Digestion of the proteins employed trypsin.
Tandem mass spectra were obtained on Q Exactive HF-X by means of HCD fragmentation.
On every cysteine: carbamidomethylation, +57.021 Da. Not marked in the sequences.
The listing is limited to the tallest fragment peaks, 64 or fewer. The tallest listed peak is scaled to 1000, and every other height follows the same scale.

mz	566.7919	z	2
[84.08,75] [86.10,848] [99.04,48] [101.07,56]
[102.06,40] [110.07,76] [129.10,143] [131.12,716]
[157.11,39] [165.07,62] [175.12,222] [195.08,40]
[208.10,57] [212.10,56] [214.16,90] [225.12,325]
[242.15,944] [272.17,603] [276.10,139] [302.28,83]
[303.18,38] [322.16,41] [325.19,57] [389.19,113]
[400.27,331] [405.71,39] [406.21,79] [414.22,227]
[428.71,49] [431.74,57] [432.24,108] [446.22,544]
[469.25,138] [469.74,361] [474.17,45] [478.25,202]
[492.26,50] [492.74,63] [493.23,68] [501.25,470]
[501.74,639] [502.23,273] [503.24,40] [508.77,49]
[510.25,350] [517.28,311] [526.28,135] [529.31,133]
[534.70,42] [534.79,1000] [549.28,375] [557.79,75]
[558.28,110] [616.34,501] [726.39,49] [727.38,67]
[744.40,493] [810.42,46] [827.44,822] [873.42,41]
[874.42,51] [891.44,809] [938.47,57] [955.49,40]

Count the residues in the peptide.
A total of 9 residues.

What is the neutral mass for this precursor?
The value is 1131.569 Da, the product of (m/z − 1.00728) and 2.

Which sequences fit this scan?
1. LQM(ox)QSEKPR (confident)

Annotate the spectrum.
m/z 175.12: y1
m/z 272.17: y2
m/z 400.27: y3
m/z 529.31: y4
m/z 616.34: y5
m/z 744.40: y6
m/z 891.44: y7
m/z 446.22: y7++
m/z 510.25: y8++
m/z 242.15: b2
m/z 389.19: b3
m/z 157.11: y1-H2O
m/z 726.39: y6-H2O
m/z 727.38: y6-NH3
m/z 827.44: y7-CH4SO
m/z 873.42: y7-H2O
m/z 414.22: y7-CH4SO++
m/z 955.49: y8-CH4SO
m/z 478.25: y8-CH4SO++
m/z 501.25: y8-H2O++
m/z 501.74: y8-NH3++
m/z 225.12: b2-NH3
m/z 325.19: b3-CH4SO
m/z 214.16: a2
m/z 534.79: parent-CH4SO++
m/z 557.79: parent-H2O++
m/z 558.28: parent-NH3++
m/z 276.10: internal QM(ox)
m/z 84.08: immonium K-NH3
m/z 86.10: immonium L/I
m/z 101.07: immonium Q
m/z 102.06: immonium E